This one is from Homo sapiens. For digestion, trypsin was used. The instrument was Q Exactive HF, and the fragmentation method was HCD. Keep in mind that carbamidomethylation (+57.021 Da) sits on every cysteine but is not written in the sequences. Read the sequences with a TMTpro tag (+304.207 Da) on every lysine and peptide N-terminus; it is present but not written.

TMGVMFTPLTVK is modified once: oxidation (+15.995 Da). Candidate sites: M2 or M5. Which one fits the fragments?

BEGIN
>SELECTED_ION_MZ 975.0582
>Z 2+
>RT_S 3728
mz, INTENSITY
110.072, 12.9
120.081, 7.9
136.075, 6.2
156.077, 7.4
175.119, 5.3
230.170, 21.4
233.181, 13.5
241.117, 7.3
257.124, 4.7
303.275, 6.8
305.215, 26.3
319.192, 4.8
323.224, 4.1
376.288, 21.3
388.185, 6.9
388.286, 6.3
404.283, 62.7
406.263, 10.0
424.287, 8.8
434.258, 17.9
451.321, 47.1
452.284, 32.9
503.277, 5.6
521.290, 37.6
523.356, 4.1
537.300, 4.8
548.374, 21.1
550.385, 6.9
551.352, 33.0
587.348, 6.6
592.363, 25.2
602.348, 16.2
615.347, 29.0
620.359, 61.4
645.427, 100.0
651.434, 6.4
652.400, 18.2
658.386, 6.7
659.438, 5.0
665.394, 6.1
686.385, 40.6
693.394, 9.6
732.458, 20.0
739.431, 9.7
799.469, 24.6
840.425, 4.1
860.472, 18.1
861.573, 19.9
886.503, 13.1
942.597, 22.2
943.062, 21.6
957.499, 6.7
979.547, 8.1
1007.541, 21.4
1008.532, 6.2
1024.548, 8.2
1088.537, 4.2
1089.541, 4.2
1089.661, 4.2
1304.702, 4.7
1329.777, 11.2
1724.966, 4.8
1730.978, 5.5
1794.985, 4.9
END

The observation of b2 at 537.300 and b4 at 693.394 is consistent with M5 and inconsistent with M2. The modification is assigned to M5: TMGVM(ox)FTPLTVK.

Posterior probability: 99%
Fragment assignments:
120.081	Imm-F
305.215	intact tag
406.263	b1
451.321	y1
537.300	b2
550.385	y2
620.359	y8-NH3²⁺
651.434	y3
665.394	a4
693.394	b4
840.425	b5
861.573	y5
943.062	precursor-CH4SO²⁺
1024.548	b7-CH4SO
1088.537	b7
1089.541	b7 iso1